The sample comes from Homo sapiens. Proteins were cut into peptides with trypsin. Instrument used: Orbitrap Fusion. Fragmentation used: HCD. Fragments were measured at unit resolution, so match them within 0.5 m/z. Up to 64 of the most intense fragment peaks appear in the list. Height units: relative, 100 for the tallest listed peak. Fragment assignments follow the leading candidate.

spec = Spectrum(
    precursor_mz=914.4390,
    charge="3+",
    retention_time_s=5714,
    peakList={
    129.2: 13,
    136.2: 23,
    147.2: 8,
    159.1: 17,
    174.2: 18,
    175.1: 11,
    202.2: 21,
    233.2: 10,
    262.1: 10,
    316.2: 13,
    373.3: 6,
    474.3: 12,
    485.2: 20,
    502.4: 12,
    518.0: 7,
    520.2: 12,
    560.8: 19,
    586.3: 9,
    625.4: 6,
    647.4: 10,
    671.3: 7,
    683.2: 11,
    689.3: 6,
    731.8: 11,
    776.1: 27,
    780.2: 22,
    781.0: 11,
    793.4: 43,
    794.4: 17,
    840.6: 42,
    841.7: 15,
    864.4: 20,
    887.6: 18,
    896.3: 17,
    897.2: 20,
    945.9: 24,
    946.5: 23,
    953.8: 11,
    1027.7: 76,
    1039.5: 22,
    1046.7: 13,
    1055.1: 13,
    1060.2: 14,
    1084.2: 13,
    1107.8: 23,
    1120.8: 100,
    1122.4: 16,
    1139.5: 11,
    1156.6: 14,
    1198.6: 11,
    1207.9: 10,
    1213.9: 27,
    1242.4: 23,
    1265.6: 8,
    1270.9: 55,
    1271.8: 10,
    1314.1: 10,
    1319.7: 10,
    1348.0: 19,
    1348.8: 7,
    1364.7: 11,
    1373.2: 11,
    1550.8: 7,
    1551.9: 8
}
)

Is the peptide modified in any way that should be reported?
None to report.

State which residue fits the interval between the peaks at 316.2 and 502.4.
Delta = 186.2; match: tryptophan (W) (residue mass 186.1).

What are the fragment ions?
129.2 y1-H2O
136.2 immonium Y
147.2 y1
159.1 immonium W
174.2 a2
202.2 b2
262.1 y2
316.2 b4
474.3 a5
485.2 b5-NH3
502.4 b5
518.0 y14^3
625.4 y5
671.3 b6-NH3
683.2 y12^2
689.3 b12^2
776.1 y14^2
793.4 y7
794.4 y7+i
864.4 y8
887.6 y16-H2O^2
896.3 y16^2
945.9 y17^2
1027.7 y18^2
1107.8 y10
1120.8 y19^2
1213.9 y20^2
1242.4 y21^2
1270.9 y22^2
1314.1 y23^2
1364.7 y12
1550.8 y14
1551.9 y14+i

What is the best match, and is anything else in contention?
1. NSGGWWYVQIGEKEGWAPASYIDK	almost certain, 99%

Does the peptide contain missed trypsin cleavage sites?
After K13; 1 in total.

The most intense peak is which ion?
m/z 1120.8 corresponds to y19^2, i.e. the last 19 residues (WYVQIGEKEGWAPASYIDK), charge 2+.

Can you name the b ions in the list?
b2, b4, b5 and b12.